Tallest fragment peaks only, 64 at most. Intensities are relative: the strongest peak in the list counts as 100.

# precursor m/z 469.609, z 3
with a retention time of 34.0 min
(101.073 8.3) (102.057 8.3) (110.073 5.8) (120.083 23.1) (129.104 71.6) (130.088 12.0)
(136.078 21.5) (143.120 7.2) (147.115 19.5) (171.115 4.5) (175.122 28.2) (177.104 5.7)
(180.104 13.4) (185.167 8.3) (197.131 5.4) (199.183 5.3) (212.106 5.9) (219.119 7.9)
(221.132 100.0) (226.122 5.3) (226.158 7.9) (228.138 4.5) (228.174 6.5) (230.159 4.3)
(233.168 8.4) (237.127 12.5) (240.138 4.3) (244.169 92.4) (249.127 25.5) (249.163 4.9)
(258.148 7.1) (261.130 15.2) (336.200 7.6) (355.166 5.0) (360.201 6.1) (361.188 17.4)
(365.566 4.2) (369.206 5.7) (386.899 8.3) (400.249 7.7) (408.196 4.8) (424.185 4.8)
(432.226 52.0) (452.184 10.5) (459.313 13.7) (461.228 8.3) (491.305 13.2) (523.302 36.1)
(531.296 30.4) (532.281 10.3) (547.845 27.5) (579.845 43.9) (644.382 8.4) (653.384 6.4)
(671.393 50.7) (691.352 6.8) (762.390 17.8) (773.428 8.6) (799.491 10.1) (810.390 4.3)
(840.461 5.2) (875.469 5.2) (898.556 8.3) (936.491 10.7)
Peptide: TFIM[+15.9949]VKPDGVKR
Probability correct: 90%
PTMs: oxidation on M4
Calculated mass: 1405.7752 Da
Share of listed intensity explained: 41%
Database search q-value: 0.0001
From protein: Nucleoside diphosphate kinase (ndk, A0A2X0RLA0)
Protein positions: 4-15
Taxon: Brochothrix thermosphacta
Fragment annotation: a2 221.132, y6 671.393, y10^2 579.845, y9^2 523.302, y1 175.122, y10-64^2 547.845, b2 249.127, Imm-F 120.083, y4 459.313, y9-64^2 491.305, y7 799.491, y10^3 386.899, y8 898.556, y7^2 400.249, y6^2 336.200, y11^2 653.384, b6-17^2 360.201, y4^2 230.159

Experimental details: Recorded for this sample: material: bacterial cells; medium: meat simulation medium; time: exponential growth phase. Enzyme: trypsin. Recorded with HCD fragmentation (instrument: Q Exactive HF-X).